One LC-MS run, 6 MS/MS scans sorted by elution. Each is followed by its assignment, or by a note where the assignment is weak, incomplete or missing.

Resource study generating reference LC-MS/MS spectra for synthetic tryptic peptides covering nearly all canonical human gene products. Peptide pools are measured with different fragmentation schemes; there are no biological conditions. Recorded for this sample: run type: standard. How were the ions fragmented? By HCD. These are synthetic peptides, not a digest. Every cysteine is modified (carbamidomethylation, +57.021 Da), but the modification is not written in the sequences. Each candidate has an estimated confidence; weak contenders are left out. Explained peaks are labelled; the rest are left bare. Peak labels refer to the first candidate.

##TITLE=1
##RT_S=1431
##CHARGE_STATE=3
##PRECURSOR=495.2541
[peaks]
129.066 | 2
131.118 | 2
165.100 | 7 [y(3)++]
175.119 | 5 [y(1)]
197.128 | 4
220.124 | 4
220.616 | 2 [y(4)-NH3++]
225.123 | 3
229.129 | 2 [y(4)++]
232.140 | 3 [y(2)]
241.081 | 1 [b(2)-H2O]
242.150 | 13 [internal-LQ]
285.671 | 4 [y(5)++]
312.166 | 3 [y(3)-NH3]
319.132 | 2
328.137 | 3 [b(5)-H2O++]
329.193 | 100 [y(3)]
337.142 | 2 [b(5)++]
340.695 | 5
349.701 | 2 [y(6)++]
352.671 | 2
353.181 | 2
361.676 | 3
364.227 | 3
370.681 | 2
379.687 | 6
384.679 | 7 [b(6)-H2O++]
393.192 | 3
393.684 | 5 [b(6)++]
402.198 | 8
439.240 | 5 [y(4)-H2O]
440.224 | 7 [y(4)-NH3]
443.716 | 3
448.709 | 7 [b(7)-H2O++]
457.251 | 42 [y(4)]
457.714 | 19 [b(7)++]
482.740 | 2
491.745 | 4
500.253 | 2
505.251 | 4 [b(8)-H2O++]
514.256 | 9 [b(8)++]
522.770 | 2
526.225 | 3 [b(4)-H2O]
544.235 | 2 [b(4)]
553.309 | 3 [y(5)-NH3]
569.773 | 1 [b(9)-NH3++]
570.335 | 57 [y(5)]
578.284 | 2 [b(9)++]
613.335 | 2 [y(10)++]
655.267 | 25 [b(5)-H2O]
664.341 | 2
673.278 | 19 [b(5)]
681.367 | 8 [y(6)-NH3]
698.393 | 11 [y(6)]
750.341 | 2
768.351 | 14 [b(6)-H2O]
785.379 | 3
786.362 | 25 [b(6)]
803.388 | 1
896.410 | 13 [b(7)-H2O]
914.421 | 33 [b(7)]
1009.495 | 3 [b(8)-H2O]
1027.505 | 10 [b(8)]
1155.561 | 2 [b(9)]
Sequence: EEREELQLQPGR (confident, 99%)

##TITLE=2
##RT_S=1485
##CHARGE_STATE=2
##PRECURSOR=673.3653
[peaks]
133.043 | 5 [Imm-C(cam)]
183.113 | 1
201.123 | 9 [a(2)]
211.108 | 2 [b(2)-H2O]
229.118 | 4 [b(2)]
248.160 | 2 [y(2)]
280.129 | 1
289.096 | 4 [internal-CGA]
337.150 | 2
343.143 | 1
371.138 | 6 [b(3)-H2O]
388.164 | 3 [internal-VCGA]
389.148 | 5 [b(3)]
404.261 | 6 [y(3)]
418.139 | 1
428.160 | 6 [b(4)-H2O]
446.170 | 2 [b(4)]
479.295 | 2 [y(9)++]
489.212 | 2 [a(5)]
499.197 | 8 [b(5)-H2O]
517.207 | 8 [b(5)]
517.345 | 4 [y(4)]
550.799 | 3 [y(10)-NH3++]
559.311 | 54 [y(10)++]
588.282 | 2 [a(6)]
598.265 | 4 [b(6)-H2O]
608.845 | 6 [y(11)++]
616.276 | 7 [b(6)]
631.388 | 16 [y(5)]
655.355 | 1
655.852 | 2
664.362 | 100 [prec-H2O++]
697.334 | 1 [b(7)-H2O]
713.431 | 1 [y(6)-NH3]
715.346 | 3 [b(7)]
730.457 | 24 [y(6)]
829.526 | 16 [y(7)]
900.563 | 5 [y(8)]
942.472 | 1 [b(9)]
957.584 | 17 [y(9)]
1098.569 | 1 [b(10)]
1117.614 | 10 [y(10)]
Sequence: EVCGAVVNIRTK (confident, 99%)

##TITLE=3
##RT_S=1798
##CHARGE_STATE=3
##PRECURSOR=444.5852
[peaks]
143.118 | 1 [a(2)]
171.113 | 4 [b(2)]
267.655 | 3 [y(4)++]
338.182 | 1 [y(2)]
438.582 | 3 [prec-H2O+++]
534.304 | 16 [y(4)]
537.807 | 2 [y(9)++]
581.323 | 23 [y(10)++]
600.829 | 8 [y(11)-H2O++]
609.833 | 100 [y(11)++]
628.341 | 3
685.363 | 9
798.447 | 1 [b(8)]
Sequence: IGSLRVGDPVYR (probable, 90%)

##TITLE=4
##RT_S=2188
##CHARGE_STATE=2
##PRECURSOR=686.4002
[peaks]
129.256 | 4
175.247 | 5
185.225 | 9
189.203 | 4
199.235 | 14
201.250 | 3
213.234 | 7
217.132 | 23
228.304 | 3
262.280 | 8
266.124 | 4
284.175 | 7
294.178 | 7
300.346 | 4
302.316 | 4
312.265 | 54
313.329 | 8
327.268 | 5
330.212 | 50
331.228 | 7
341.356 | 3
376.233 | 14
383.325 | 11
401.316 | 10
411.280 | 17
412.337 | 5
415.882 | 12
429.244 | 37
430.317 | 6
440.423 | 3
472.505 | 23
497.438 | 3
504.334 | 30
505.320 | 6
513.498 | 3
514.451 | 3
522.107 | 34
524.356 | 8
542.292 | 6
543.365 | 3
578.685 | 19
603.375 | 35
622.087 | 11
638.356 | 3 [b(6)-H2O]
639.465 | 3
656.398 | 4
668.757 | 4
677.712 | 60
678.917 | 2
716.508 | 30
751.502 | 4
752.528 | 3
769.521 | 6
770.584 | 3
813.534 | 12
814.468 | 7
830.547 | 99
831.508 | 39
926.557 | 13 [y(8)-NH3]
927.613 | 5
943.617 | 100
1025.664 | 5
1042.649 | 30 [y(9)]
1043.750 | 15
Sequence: ESIVINLVKNSR (possible, 60%); or anything else (possible, 40%)

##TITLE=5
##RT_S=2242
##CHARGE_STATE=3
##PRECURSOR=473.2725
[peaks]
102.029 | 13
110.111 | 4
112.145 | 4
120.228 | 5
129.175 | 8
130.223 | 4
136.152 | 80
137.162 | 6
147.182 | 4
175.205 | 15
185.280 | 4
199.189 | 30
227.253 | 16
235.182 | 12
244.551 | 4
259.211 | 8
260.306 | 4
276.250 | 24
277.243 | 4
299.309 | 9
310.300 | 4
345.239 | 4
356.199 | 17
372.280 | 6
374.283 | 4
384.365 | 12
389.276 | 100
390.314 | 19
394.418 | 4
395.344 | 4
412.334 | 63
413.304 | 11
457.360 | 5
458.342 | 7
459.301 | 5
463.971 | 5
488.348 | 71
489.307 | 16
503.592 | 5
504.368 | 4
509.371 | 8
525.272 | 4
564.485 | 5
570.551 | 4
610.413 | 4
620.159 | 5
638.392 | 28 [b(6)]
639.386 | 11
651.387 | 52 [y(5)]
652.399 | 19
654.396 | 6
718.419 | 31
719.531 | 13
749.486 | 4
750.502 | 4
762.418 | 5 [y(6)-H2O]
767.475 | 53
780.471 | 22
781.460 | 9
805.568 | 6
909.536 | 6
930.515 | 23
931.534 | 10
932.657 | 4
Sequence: KGIIPEEYVLTR (possible, 60%); or anything else (possible, 40%)

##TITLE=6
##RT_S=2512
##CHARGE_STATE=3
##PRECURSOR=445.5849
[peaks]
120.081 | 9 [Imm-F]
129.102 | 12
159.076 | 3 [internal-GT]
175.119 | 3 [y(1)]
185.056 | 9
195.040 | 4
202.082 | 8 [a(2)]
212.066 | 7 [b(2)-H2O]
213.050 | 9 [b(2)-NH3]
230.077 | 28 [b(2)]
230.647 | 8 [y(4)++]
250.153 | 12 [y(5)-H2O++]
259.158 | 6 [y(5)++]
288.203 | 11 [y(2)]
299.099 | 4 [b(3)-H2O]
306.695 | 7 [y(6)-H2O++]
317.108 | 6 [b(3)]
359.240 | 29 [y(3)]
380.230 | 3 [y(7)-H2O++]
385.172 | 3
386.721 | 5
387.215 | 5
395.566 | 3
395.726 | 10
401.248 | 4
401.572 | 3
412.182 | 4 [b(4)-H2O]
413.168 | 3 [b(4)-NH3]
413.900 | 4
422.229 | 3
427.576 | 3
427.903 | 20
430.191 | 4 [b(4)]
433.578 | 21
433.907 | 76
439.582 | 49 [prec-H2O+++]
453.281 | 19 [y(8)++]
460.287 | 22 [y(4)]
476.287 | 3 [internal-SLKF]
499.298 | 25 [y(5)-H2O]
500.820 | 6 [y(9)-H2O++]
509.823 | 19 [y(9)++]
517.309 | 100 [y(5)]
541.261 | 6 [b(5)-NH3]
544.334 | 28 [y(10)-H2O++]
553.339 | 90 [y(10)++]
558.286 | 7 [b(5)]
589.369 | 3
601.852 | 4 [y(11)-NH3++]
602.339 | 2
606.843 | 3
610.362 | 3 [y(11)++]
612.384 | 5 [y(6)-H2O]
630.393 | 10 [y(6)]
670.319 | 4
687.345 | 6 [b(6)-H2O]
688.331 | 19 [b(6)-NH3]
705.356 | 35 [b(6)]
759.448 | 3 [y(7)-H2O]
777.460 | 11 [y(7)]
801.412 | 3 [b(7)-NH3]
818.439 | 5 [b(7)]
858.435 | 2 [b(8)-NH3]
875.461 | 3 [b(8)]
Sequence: DNSLKFLGTALR (confident, 99%)